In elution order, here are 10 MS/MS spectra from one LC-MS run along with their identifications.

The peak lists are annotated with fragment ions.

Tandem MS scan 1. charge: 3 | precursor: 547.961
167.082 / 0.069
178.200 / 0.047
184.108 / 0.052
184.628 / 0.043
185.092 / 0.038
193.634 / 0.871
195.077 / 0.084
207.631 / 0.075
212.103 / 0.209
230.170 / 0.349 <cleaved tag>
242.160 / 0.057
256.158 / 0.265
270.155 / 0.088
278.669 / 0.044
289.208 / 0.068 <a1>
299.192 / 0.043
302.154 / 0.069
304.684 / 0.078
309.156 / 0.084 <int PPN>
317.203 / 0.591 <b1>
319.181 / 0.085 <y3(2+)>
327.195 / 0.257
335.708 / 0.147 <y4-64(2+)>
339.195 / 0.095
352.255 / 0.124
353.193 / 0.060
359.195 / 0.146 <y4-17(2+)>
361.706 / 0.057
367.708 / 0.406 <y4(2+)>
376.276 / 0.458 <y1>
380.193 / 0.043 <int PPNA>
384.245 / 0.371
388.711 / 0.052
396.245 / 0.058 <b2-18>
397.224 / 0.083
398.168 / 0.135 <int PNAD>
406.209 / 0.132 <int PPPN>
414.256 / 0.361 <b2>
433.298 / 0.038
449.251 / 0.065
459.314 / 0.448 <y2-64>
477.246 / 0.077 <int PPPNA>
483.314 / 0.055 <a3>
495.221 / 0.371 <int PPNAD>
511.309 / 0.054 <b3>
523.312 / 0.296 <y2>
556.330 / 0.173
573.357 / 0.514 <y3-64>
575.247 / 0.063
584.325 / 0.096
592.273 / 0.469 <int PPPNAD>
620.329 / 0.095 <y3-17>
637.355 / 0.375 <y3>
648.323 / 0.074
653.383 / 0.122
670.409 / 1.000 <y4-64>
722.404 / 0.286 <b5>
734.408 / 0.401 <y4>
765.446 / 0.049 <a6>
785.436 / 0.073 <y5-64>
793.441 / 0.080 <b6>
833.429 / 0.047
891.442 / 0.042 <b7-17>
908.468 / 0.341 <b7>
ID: (tmt)-SPPPNADPNM(ox)K(tmt)
Reliability: 99%
Intensity explained: 67%

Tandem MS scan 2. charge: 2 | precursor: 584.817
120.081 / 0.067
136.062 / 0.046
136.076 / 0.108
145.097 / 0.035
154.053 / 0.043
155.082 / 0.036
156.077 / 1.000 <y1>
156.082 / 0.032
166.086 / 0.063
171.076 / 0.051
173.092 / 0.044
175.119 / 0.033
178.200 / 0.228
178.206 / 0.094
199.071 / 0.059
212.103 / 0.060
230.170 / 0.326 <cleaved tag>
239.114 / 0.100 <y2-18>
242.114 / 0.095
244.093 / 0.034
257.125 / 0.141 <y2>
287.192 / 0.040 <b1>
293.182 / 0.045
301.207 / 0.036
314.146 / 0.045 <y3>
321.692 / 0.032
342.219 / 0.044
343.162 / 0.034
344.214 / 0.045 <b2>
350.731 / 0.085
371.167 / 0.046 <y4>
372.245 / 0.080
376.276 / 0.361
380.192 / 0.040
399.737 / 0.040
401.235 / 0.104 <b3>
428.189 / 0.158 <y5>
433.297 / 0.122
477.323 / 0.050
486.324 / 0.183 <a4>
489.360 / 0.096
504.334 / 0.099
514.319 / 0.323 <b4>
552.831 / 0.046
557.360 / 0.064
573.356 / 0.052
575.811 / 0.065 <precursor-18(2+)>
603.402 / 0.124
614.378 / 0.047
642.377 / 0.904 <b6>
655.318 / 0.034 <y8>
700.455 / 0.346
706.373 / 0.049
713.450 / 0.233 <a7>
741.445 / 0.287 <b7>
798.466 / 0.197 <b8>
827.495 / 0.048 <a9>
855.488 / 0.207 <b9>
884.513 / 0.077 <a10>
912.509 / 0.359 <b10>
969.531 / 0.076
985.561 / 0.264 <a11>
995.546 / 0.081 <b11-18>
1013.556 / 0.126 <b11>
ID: (tmt)-GGGLAGVGGGTH
Reliability: 99%
Intensity explained: 64%

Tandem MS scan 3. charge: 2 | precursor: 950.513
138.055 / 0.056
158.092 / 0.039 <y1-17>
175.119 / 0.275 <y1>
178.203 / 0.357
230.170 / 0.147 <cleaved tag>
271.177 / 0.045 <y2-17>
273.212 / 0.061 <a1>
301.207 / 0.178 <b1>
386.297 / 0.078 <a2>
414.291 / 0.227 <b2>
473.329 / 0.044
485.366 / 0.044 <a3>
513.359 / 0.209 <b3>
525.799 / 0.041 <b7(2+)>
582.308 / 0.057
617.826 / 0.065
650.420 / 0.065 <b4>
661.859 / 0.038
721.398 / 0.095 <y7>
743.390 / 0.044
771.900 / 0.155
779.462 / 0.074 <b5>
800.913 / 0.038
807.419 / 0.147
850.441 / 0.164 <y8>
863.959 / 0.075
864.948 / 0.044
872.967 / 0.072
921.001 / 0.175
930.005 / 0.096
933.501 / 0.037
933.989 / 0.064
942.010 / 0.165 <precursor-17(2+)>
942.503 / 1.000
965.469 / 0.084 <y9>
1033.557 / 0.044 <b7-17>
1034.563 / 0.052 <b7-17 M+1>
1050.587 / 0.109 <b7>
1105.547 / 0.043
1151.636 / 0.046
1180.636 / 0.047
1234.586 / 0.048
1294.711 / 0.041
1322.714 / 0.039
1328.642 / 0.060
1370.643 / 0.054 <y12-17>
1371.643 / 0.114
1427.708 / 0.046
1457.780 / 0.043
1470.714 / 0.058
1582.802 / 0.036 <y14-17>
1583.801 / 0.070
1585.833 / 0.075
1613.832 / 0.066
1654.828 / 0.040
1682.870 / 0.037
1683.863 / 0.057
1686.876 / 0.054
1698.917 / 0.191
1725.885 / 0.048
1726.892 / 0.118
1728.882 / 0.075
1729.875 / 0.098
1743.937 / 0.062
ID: (tmt)-ALVHERDEAAYGALR
Reliability: 99%
Intensity explained: 36%

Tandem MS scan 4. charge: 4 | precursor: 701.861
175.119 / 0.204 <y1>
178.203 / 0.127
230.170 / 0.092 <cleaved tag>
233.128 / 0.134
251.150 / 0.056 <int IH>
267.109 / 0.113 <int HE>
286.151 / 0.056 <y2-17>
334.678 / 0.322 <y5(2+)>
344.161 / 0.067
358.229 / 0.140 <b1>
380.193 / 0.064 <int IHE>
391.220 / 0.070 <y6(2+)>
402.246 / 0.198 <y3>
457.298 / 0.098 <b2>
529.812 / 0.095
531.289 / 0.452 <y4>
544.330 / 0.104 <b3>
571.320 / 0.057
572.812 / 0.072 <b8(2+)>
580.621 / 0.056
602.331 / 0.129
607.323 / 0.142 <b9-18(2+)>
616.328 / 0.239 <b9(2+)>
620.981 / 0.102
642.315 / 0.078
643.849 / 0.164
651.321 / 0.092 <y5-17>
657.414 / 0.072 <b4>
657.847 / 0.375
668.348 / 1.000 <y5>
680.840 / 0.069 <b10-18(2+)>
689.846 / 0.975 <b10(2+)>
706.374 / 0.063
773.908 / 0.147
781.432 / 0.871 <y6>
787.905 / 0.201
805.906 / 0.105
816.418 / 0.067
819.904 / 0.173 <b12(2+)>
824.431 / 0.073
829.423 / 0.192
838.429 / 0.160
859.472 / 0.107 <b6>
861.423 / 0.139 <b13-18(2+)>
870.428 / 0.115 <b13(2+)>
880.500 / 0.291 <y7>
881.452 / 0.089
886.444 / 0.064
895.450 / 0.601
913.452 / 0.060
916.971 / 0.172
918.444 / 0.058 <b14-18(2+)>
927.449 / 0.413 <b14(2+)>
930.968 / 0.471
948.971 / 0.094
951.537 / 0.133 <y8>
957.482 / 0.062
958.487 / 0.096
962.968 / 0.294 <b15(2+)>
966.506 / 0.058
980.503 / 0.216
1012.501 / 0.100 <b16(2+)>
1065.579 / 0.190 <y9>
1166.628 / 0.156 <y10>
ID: (tmt)-QVSLSDRESM(ox)PYTNAVIHEVQR
Reliability: 99%
Intensity explained: 64%

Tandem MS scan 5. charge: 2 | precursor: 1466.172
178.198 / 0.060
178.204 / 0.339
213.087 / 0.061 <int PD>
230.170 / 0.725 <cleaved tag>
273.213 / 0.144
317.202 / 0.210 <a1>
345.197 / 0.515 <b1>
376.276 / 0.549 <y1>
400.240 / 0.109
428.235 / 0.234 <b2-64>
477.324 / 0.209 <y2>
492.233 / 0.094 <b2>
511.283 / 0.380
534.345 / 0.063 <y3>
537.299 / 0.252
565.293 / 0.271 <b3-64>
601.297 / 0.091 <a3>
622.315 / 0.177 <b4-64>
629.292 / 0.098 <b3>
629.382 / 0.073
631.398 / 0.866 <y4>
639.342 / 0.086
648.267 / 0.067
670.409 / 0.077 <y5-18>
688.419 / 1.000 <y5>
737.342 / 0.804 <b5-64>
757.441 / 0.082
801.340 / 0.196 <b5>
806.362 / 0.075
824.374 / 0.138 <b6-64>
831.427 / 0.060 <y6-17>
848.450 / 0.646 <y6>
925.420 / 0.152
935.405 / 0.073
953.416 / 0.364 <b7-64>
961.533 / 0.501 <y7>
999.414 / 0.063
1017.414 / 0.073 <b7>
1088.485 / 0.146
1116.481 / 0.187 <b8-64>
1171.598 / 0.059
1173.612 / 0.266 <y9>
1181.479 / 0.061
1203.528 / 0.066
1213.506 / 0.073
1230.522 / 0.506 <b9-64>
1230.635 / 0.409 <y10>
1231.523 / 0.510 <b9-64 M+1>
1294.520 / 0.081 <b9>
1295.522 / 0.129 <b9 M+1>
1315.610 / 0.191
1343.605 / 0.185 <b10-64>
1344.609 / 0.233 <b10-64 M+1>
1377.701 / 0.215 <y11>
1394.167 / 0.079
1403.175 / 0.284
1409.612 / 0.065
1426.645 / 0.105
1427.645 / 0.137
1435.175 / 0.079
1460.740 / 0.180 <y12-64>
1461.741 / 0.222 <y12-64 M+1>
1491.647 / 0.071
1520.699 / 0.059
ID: (tmt)-DM(ox)HGDSEYNIM(ox)FGPDIC(cam)GPGTK(tmt)
Reliability: 99%
Intensity explained: 76%

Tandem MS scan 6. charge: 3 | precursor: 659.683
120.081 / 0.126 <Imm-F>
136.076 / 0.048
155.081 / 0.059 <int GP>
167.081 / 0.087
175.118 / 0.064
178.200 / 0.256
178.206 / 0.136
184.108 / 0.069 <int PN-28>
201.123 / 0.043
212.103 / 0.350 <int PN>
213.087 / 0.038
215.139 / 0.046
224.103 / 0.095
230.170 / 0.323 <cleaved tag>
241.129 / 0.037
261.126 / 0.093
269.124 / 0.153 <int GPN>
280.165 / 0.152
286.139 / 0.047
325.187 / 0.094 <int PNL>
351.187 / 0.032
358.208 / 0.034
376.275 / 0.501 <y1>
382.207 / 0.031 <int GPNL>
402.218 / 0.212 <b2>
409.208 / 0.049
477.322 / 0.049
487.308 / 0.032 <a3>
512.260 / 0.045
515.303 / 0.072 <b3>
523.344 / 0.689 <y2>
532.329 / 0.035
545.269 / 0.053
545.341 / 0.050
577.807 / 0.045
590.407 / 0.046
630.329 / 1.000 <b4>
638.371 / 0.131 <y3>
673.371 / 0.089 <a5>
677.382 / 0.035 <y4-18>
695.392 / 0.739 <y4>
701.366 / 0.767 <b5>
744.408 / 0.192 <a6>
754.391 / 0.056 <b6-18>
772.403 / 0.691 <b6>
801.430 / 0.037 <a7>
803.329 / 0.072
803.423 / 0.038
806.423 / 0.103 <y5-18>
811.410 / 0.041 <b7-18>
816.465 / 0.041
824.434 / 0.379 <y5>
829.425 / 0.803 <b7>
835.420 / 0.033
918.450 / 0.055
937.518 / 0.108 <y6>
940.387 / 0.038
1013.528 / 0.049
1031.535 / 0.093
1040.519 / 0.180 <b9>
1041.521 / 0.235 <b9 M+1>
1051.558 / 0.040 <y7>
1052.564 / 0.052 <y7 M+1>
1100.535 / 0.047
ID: (tmt)-GDLDAAGPNLEGDFK(tmt)
Reliability: 99%
Intensity explained: 80%

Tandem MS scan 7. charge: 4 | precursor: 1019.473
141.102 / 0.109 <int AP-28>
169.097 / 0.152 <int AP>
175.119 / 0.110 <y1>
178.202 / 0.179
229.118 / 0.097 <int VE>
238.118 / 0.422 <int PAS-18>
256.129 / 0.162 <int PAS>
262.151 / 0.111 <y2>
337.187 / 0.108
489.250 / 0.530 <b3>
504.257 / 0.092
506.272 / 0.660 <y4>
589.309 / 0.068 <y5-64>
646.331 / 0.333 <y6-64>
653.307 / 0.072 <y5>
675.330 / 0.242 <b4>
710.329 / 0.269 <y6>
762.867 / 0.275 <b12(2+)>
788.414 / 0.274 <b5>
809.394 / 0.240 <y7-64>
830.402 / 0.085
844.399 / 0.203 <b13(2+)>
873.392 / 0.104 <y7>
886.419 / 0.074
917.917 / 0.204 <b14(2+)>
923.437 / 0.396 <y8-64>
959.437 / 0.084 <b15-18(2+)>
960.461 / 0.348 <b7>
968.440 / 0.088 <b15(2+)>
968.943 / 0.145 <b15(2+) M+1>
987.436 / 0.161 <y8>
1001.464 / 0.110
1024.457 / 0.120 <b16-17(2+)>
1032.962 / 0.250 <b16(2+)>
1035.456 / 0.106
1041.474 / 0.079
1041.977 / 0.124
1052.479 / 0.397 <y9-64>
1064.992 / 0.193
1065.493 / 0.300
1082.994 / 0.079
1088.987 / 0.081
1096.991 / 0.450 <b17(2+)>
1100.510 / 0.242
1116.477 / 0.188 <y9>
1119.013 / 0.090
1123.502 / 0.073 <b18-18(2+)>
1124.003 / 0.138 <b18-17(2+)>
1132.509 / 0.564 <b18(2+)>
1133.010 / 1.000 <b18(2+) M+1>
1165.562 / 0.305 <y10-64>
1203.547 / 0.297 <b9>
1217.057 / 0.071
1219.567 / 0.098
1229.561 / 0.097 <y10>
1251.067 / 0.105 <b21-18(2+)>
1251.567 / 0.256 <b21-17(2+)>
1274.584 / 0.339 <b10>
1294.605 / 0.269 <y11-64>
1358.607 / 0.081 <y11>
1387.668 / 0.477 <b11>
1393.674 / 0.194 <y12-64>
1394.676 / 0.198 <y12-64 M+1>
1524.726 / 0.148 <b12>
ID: (tmt)-GSDWLGDQDAIHYM(ox)TEQAPASVVELENYGM(ox)PFSR
Reliability: 99%
Intensity explained: 85%

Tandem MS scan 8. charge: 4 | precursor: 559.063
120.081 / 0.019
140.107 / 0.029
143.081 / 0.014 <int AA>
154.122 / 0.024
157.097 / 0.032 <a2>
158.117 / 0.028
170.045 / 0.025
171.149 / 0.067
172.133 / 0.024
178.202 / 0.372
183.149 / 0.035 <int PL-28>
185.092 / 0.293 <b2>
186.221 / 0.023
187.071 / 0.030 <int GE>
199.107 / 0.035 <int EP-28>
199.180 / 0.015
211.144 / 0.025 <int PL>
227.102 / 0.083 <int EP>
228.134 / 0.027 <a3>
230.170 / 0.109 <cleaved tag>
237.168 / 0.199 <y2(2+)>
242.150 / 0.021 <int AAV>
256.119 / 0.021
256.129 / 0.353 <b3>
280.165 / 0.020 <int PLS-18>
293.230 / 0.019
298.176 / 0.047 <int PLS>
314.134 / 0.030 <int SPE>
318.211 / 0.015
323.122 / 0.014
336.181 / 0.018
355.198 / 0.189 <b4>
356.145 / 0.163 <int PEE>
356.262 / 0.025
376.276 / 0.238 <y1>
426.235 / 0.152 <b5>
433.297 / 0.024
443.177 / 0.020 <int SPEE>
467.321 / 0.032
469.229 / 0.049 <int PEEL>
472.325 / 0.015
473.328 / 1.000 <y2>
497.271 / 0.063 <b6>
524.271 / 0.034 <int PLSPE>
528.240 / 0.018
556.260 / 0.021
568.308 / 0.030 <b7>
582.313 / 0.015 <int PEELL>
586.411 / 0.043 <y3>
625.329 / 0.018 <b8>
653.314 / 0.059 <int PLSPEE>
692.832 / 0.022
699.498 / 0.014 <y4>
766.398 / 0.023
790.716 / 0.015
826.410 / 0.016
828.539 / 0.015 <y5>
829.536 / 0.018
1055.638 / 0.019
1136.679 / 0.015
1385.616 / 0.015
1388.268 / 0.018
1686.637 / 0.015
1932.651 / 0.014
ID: (ac)-AAAVAAAGAGEPLSPEELLPK(tmt)
Reliability: 99%
Intensity explained: 77%

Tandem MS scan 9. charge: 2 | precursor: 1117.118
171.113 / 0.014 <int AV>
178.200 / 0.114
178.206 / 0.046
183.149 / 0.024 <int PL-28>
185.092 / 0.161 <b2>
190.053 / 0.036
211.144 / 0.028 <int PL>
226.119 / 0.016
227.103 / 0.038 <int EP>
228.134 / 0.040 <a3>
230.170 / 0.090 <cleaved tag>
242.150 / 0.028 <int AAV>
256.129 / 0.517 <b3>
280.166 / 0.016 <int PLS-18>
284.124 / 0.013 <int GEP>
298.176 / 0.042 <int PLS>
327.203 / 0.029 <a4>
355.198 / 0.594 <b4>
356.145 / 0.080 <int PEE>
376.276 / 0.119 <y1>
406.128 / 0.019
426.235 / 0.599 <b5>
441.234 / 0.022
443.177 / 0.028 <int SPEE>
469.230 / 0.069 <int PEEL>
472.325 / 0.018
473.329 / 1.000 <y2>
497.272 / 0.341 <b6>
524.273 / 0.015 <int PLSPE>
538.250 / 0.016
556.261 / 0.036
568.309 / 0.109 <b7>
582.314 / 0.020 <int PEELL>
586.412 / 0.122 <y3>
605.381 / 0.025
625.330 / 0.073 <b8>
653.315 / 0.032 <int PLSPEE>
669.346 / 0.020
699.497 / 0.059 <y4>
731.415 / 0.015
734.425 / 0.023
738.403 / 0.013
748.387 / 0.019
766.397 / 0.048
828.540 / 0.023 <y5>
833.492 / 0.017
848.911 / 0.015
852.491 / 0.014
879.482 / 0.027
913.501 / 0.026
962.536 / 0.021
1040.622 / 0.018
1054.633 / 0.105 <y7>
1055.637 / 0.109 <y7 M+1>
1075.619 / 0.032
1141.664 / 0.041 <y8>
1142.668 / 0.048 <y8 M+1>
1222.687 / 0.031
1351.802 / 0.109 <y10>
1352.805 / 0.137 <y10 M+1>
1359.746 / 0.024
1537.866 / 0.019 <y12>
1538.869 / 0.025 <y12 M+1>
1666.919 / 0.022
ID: (ac)-AAAVAAAGAGEPLSPEELLPK(tmt)
Reliability: 99%
Intensity explained: 87%

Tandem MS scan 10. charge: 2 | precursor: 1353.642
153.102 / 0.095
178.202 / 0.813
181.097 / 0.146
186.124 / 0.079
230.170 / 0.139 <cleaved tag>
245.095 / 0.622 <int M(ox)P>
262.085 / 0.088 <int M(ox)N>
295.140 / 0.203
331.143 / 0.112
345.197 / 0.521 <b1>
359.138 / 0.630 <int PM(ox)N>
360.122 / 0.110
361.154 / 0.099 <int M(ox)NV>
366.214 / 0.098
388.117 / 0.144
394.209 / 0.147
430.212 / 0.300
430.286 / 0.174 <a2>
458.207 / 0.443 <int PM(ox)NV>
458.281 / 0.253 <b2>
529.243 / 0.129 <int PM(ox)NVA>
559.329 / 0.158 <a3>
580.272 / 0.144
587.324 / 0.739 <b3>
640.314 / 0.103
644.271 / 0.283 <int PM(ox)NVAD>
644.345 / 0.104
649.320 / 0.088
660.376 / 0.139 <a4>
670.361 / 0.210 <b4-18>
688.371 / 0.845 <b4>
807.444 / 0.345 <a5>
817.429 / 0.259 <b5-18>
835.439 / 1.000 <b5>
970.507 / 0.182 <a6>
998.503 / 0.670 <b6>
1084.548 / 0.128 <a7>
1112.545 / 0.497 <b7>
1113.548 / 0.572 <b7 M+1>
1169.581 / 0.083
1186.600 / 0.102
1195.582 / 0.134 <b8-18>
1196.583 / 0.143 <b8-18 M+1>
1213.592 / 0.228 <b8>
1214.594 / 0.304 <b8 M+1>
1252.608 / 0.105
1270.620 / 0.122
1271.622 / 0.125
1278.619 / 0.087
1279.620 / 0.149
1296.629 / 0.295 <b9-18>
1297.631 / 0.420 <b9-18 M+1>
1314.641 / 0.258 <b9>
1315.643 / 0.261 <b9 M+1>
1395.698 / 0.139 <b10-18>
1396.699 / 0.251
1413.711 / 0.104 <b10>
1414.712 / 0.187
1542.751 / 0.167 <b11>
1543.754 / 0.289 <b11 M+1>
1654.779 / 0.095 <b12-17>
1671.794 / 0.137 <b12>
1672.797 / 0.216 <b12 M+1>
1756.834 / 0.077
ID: (tmt)-DIETFYNTTVEEM(ox)PM(ox)NVADLI
Reliability: 99%
Intensity explained: 76%

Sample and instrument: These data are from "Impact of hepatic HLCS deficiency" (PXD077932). Taxonomy: Mus musculus. The sample: run type: fraction series; material: liver; genotype: Hlcs floxed; time: 24 h fasted; tmt mix: eGFP-injected control and iCre-injected Hlcs liver knockout; fraction: 17. Protein cleavage by trypsin. Instrument: Orbitrap Fusion Lumos, HCD.